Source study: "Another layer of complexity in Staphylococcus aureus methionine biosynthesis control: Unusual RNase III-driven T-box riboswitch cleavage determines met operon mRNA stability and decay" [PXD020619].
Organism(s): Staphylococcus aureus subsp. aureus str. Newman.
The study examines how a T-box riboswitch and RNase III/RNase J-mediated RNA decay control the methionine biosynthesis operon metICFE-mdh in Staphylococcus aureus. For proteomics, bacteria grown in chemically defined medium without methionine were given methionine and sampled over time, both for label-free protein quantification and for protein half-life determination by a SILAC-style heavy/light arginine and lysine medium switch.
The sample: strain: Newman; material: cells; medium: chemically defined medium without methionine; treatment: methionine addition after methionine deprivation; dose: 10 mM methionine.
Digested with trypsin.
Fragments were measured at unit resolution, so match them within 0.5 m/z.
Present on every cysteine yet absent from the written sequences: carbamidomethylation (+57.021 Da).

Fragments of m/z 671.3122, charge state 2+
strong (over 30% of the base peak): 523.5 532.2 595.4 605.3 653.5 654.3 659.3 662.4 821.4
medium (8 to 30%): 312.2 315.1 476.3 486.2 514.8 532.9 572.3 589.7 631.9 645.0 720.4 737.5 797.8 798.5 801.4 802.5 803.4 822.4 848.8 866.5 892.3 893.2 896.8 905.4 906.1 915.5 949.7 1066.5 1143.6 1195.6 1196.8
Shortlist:
#1 YDNKTDESIEK [99%]
PTMs: none | Molecular formula: C56H88N14O24 | Mass error: +0.2 ppm | Matched intensity: 42% | Backbone bonds with an ion: 8 of 10 | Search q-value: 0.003 | Protein match: Uncharacterized protein (NWMN_1645, A0A0H3K8U0) | Position in protein: 96-106 | Species: Staphylococcus aureus | Peptide ends: one end was not made by the enzyme | Order taken from the database: Y1-D2, S8-I9
Fragment assignments: {"y(4)": 476.3, "y(9)-18^2": 523.5, "y(9)^2": 532.2, "y(5)": 605.3, "precursor-18^2": 662.4, "y(6)": 720.4, "b(6)": 737.5, "y(7)": 821.4, "y(7) M+1": 822.4, "b(7)": 866.5, "y(8)": 949.7, "b(9)": 1066.5, "b(10)": 1195.6}